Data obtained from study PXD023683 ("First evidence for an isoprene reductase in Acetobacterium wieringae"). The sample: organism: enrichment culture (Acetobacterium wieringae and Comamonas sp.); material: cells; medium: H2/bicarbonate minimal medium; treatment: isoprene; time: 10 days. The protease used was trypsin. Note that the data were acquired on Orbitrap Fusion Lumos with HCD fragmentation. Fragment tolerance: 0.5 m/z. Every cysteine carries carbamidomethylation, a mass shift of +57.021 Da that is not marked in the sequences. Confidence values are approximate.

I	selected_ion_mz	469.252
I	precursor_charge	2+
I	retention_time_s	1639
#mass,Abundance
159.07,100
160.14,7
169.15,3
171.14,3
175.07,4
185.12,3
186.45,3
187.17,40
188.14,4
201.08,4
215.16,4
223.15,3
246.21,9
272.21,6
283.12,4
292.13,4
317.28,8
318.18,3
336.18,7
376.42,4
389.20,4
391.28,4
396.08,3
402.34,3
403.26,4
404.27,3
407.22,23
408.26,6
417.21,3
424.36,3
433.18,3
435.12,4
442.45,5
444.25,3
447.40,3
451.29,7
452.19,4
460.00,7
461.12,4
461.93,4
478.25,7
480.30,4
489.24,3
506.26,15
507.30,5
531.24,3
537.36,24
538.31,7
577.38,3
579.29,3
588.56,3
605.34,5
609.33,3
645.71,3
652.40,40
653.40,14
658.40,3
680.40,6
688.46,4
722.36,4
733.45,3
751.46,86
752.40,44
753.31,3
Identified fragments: 246.21 = y2 +VK, 317.28 = y3 +A, 480.30 = y4 +Y, 537.36 = y5 +G, 652.40 = y6 +D, 751.46 = y7 +V, 187.17 = b2 +SV, 733.45 = y7-H2O, 169.15 = b2-H2O, 159.07 = a2, 538.31 = y5 isotope, 653.40 = y6 isotope, 752.40 = y7 isotope
Shortlist:
1) SVVDGYAVK: near certain
Calculated monoisotopic mass: 936.4916 Da; Intensity explained: 62%; Bond coverage: 6 of 8; Neutral mass: 936.489 Da